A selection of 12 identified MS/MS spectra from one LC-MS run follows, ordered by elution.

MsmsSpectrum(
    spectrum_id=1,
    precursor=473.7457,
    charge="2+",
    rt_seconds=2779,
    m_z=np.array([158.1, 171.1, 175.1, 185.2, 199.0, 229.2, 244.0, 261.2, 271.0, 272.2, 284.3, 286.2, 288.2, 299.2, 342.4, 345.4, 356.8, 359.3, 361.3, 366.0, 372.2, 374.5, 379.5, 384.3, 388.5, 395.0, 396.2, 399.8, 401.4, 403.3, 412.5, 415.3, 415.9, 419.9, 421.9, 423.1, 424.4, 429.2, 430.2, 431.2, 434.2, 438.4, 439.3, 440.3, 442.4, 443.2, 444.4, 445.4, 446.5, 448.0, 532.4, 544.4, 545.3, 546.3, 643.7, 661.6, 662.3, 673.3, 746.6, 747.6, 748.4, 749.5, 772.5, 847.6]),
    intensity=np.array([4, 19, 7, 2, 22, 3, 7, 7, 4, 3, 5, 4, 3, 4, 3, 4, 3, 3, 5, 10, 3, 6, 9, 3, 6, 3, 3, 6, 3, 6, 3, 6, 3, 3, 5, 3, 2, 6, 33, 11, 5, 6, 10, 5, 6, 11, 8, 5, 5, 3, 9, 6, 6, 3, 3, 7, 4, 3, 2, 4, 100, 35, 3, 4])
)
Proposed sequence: VVSEEVER 0.99
Modified residues: none; Molecular formula: C39H67N11O16; Calculated mass: 945.4767 Da; Matched intensity: 45%
Fragment matches: y(6) (748.4); y(6) M+1 (749.5); b(2) (199.0); a(2) (171.1); y(6)-H2O++ (366.0); y(4) (532.4); y(1) (175.1); b(5) (544.4); b(4) (415.3); y(3) (403.3); b(7) (772.5)

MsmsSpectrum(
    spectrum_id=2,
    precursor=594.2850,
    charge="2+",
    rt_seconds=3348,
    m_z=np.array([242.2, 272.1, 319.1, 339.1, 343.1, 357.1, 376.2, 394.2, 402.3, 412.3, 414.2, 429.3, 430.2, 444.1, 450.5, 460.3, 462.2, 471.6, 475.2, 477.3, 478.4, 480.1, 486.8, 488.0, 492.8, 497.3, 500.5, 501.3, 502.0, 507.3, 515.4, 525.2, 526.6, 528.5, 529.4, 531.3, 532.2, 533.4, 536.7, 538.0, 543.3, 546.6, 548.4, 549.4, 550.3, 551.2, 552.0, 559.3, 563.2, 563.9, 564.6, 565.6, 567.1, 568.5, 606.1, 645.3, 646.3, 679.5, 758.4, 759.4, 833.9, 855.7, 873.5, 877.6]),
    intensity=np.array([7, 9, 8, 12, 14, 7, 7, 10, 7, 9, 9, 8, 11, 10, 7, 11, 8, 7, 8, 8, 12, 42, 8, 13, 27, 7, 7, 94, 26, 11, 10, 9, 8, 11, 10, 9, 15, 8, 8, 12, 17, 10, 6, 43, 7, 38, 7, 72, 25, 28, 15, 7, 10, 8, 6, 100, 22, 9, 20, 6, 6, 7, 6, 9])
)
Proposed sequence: LGGSDLPNDGSR 0.99
Modified residues: none; Molecular formula: C47H78N16O20; Calculated mass: 1186.5578 Da; Matched intensity: 24%
Fragment matches: y(6) (645.3); y(6) M+1 (646.3); y(7) (758.4); b(6) (543.3); y(11)++ (538.0); b(5) (430.2); b(5)-H2O (412.3); y(5)-NH3 (531.3); b(6)-H2O (525.2); y(3) (319.1); a(5) (402.3); y(7) M+1 (759.4); y(5) (548.4); y(8) (873.5)

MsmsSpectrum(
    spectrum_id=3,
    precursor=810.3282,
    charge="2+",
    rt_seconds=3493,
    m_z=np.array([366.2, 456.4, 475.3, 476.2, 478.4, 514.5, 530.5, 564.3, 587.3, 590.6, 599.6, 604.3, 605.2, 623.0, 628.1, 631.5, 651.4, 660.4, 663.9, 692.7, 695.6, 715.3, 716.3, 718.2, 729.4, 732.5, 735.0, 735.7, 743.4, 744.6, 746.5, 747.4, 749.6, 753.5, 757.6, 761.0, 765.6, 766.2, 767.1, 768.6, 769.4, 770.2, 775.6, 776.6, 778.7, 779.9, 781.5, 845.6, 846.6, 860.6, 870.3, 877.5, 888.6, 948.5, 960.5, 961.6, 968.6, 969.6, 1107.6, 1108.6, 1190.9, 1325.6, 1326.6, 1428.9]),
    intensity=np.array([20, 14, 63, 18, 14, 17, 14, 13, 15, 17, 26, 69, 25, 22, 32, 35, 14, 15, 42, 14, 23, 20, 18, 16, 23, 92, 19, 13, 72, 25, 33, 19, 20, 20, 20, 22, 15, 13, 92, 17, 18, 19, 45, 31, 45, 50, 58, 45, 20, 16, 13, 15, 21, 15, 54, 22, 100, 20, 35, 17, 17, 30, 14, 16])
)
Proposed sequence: YMAM[Oxidation]M[Oxidation]DLQEGNER 0.95
Modified residues: oxidation on M4 and oxidation on M5; Molecular formula: C64H102N18O25S3; Calculated mass: 1618.6426 Da; Matched intensity: 36%
Fragment matches: y(6) (732.5); y(5) (604.3); y(4) (475.3); y(8) (960.5); y(7) (845.6); b(6) (775.6); y(9) (1107.6); y(10)++ (628.1); y(11) (1325.6); y(5) M+1 (605.2); y(8) M+1 (961.6); b(7) (888.6); y(7) M+1 (846.6); b(3) (366.2); y(4) M+1 (476.2); y(9) M+1 (1108.6); b(5) (660.4); y(5)-NH3 (587.3); y(11) M+1 (1326.6); b(7)-H2O (870.3)

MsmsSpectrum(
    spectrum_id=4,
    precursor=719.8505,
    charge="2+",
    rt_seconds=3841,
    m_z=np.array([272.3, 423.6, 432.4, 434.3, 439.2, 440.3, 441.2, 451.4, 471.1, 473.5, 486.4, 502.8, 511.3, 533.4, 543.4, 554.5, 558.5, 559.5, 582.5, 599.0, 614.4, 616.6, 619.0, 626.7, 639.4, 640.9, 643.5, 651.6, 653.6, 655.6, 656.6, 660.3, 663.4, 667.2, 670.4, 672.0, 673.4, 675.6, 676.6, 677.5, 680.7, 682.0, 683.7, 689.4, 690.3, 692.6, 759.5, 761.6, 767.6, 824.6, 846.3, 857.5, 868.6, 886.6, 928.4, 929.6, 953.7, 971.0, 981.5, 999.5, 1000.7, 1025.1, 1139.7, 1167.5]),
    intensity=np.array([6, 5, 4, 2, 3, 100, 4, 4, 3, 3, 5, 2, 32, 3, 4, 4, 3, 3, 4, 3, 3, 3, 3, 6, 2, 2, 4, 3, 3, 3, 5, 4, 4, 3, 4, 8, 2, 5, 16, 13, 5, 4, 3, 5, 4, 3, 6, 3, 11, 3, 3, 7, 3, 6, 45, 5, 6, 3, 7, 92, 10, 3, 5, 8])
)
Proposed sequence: [Acetyl]-ASVDAGEGQAAPAPR 0.99
Modified residues: acetylation on the N-terminus; Molecular formula: C59H95N19O23; Calculated mass: 1437.6848 Da; Matched intensity: 62%
Fragment matches: y(4) (440.3); b(11) (999.5); b(10) (928.4); y(5) (511.3); y(8) (767.6); b(13) (1167.5); b(7) (672.0); b(9) (857.5); b(11)-H2O (981.5); y(10) (953.7); b(5) (486.4); b(10) M+1 (929.6); y(6) (582.5); y(4) M+1 (441.2); b(6) (543.4)

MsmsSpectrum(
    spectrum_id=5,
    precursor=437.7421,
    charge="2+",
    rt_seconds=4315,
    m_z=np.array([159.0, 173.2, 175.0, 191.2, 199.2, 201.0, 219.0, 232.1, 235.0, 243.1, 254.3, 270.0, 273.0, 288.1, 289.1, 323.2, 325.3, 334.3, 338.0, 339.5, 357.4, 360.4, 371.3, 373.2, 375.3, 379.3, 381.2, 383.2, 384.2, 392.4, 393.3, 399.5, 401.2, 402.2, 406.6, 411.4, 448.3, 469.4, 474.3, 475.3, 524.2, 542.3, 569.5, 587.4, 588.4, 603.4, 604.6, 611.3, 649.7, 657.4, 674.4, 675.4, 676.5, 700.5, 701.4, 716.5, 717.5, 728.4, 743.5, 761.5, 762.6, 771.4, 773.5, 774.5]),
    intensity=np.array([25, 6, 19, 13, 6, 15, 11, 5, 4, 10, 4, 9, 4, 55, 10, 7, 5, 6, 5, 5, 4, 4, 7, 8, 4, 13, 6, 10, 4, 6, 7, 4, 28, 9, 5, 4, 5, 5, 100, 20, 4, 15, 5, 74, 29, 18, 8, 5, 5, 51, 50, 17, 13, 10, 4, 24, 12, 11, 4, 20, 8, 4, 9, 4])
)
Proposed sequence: TGELWIR 0.98
Modified residues: none; Molecular formula: C40H63N11O11; Calculated mass: 873.4709 Da; Matched intensity: 47%
Fragment matches: y(3) (474.3); y(4) (587.4); y(2) or b(3) (288.1); y(4) M+1 (588.4); b(4) (401.2); y(5) (716.5); y(3) M+1 (475.3); y(1) (175.0); y(5) M+1 (717.5); b(6) (700.5); b(4)-H2O (383.2); b(4) M+1 (402.2); b(3)-H2O (270.0); y(6) (773.5); b(6) M+1 (701.4); y(6) M+1 (774.5)

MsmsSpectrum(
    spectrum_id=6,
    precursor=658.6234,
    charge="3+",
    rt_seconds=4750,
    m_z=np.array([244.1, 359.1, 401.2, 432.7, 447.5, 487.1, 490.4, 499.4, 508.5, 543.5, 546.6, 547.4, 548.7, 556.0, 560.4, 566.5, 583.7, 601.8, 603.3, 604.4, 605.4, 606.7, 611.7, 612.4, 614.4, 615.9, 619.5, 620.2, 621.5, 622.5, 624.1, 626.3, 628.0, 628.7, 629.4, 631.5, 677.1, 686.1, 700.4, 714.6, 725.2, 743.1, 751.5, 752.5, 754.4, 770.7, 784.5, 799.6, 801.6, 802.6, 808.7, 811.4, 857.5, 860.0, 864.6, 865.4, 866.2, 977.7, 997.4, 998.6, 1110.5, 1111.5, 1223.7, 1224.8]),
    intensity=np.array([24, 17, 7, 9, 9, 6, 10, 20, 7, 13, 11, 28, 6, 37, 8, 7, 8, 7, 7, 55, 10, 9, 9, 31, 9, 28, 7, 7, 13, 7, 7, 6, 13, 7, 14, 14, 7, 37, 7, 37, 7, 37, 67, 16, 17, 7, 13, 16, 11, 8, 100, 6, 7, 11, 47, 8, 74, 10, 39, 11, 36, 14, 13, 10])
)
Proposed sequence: HADDEGEGGEIIFGGMDPK 0.99
Modified residues: none; Molecular formula: C83H124N22O32S; Calculated mass: 1972.8473 Da; Matched intensity: 71%
Fragment matches: b(16)++ (808.7); b(17)++ (866.2); y(7) (751.5); y(6) (604.4); y(8) (864.6); b(10) (997.4); b(14)++ (714.6); b(13)++ (686.1); b(15)++ (743.1); b(11)++ (556.0); b(11) (1110.5); b(12)++ (612.4); y(5) (547.4); y(2) (244.1); b(10)++ (499.4); b(7) (754.4); y(7) M+1 (752.5); b(16)-H2O++ (799.6); b(11) M+1 (1111.5); b(12) (1223.7); b(10) M+1 (998.6); y(6) M+1 (605.4); b(12) M+1 (1224.8); y(9) (977.7); y(4) (490.4); y(8) M+1 (865.4); b(12)-H2O++ (603.3); b(13)-H2O++ (677.1); b(8) (811.4)

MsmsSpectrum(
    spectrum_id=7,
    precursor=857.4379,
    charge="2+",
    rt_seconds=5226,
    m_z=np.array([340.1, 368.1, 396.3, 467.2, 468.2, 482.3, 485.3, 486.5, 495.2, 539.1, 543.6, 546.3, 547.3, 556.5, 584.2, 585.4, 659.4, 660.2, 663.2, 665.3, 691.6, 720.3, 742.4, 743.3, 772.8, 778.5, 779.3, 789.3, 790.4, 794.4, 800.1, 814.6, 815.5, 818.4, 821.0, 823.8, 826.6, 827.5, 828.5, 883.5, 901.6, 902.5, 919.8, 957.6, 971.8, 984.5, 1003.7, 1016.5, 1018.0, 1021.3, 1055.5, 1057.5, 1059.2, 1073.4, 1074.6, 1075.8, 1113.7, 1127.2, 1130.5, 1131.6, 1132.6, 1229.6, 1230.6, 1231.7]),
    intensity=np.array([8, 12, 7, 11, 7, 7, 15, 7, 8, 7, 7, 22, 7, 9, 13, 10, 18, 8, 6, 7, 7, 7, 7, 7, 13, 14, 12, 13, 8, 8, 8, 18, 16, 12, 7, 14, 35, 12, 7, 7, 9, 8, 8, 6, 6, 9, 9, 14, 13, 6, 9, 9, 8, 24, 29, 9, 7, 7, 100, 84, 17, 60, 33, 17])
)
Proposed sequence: AAGADVVGGDELIEEIR 0.99
Modified residues: none; Molecular formula: C72H120N20O28; Calculated mass: 1712.8581 Da; Matched intensity: 48%
Fragment matches: y(10) (1130.5); y(10) M+1 (1131.6); y(11) (1229.6); y(11) M+1 (1230.6); y(9) (1073.4); y(4) (546.3); y(5) (659.4); b(6) (485.3); y(8) (1016.5); b(7) (584.2); b(5)-H2O (368.1); b(6)-H2O (467.2); b(12) (1055.5); y(7) (901.6); y(5) M+1 (660.2); y(4) M+1 (547.3); y(7)-H2O (883.5)

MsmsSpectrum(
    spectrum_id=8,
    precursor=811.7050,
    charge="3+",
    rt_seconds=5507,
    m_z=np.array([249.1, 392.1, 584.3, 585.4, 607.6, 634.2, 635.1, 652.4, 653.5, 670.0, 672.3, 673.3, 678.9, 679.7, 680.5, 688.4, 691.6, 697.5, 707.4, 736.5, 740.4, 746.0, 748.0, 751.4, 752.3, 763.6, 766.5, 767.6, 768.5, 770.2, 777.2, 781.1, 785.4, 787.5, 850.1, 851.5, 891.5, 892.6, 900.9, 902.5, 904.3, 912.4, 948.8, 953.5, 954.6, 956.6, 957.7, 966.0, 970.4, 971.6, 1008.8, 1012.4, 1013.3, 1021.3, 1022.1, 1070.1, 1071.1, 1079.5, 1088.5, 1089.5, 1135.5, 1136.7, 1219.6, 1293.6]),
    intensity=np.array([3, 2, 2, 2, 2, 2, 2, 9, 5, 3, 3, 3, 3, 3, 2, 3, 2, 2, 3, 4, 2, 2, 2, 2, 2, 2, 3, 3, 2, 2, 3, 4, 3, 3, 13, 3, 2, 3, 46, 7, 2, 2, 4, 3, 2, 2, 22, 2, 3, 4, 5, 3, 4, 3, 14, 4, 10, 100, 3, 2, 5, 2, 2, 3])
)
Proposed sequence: YLDELTLNDHMWDDGNSLGPK 0.99
Modified residues: none; Molecular formula: C106H157N27O37S; Calculated mass: 2432.0954 Da; Matched intensity: 39%
Fragment matches: y(19)++ (1079.5); y(15)++ (850.1); y(9) (902.5); y(13)++ (736.5); y(12)++ (678.9); y(7) (672.3); y(10) (1088.5); b(12)++ (766.5); y(8) (787.5); b(3) (392.1); y(10) M+1 (1089.5); y(11) (1219.6)

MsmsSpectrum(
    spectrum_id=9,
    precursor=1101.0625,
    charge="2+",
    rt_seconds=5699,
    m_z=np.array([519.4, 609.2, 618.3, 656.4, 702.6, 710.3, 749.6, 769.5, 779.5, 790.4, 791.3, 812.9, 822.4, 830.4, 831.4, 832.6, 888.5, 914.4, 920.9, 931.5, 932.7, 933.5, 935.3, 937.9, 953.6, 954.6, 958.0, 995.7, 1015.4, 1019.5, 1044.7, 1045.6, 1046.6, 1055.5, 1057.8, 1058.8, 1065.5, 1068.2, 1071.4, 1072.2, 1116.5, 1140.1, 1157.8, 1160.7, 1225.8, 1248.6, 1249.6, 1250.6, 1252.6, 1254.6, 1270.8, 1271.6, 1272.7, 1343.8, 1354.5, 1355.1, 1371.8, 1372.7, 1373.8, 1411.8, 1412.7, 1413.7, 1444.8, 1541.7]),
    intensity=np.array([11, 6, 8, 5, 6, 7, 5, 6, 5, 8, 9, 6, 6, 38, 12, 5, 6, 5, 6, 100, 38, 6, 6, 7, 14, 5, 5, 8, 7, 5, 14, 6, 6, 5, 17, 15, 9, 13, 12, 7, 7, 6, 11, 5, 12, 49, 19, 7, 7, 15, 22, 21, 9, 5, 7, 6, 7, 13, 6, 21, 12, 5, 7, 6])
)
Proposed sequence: LAYGGAQEYFGITPDVTTLGK 0.90
Modified residues: none; Molecular formula: C101H153N23O32; Calculated mass: 2200.1052 Da; Matched intensity: 51%
Fragment matches: y(9) (931.5); y(12) (1248.6); y(8) (830.4); b(12) (1270.8); y(13) (1411.8); b(12) M+1 (1271.6); y(12) M+1 (1249.6); y(10) (1044.7); b(9) (953.6); y(8) M+1 (831.4); y(13) M+1 (1412.7); y(5) (519.4); b(11) (1157.8); y(6) (618.3); b(8) (790.4); b(13) (1371.8); b(12)-H2O (1252.6); y(10) M+1 (1045.6); b(9) M+1 (954.6)

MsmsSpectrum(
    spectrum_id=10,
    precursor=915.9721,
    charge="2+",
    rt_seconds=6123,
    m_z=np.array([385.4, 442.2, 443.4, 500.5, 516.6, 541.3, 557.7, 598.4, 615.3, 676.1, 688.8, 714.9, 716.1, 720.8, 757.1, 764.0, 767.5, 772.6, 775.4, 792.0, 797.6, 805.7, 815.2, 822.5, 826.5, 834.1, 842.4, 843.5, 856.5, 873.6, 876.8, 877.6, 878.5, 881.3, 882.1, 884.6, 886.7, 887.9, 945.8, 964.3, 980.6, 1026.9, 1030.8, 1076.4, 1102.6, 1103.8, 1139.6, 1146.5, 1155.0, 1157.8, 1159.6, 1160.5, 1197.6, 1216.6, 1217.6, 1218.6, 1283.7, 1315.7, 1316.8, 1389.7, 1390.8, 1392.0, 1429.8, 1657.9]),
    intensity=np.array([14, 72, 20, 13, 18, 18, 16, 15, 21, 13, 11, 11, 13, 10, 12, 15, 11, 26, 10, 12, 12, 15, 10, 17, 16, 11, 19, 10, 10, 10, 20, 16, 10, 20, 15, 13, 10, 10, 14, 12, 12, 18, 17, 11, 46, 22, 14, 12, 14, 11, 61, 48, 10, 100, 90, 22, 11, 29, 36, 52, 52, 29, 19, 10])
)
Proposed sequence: DSTVLVGGPYWDVPLGR 0.99
Modified residues: none; Molecular formula: C84H127N21O25; Calculated mass: 1829.9312 Da; Matched intensity: 49%
Fragment matches: y(11) (1216.6); y(11) M+1 (1217.6); y(4) (442.2); y(10) (1159.6); b(13) M+1 (1390.8); b(13) (1389.7); y(10) M+1 (1160.5); y(9) (1102.6); y(12) (1315.7); b(6) (615.3); y(4) M+1 (443.4); y(7) (842.4); y(5) (541.3); b(9) (826.5); y(13)++ (714.9); y(7) M+1 (843.5)

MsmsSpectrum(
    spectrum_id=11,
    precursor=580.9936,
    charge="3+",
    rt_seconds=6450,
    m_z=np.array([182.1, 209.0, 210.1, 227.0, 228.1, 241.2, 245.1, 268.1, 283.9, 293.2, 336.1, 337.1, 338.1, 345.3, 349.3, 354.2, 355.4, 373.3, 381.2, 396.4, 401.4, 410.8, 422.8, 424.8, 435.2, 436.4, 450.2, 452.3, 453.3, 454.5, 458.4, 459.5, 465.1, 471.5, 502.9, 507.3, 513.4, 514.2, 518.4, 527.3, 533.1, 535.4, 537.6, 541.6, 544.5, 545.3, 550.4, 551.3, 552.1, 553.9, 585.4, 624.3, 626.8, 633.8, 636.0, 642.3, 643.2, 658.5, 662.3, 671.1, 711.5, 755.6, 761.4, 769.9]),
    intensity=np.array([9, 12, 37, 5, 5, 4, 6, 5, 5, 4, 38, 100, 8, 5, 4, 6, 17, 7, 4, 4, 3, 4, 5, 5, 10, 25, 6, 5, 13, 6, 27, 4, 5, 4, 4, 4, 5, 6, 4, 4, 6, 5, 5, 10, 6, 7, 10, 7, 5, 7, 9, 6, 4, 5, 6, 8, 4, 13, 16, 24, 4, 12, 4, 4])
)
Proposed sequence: DSVVALGGPTWTVLLGR 0.98
Modified residues: none; Molecular formula: C79H129N21O23; Calculated mass: 1739.9570 Da; Matched intensity: 20%
Fragment matches: y(4) (458.4); y(13)++ (671.1); y(6) (658.5); b(15)++ (755.6); y(10)-H2O++ (541.6); y(10)++ (550.4); b(6) (585.4); b(7) or b(13)++ (642.3); y(3) (345.3); y(4) M+1 (459.5); b(4) (401.4)

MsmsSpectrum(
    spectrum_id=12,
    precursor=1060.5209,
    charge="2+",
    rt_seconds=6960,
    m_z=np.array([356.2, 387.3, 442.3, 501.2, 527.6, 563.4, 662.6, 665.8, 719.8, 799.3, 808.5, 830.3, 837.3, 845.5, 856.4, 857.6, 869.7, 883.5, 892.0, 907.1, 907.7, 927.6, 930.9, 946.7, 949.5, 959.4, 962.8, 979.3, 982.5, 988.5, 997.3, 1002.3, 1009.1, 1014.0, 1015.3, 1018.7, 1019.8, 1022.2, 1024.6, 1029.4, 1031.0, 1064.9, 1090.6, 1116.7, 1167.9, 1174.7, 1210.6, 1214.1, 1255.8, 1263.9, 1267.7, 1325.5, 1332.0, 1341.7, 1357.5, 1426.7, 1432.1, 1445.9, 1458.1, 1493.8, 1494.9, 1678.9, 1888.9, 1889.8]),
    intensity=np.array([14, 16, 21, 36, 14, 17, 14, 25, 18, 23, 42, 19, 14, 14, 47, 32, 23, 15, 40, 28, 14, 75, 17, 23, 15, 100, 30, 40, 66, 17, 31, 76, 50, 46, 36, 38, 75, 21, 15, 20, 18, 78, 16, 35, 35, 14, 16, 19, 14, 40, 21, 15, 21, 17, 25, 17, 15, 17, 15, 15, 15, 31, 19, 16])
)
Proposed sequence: [Gln->pyro-Glu]-QLIGPAMYFGLM[Oxidation]GDGQPIGR 0.90
Modified residues: cyclisation to pyroglutamate on the N-terminus and oxidation on M12; Molecular formula: C95H146N24O27S2; Calculated mass: 2119.0231 Da; Matched intensity: 18%
Fragment matches: y(12) (1263.9); y(17)++ (892.0); y(11) (1116.7); b(16) (1678.9); y(8) (799.3); y(9) (946.7); y(4) (442.3); b(18) (1888.9); b(6) (563.4); y(13) (1426.7); b(18) M+1 (1889.8); b(14) M+1 (1494.9); b(14) (1493.8); b(11) (1174.7)

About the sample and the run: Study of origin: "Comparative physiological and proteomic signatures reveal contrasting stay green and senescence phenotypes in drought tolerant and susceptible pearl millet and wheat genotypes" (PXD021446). The study's record names Triticum aestivum and [Pennisetum] glaucum subsp. monodii. Comparative physiological and proteomic study of drought stress responses in drought-tolerant and susceptible genotypes of pearl millet (843-22B, ICTP8203) and wheat (White Fife, TRI 5630). Roots, leaves and seeds were collected from well-watered control and drought-stressed plants with four biological replicates per condition to define stay-green and senescence proteome signatures. The sample: extract: total protein, SDS-PAGE pre-fractionated, in-gel tryptic digest. Protease for the digest: trypsin. Fragmentation was carried out by CID, with LTQ Orbitrap Elite as the instrument. Expect fragment mass errors of up to 0.5 m/z.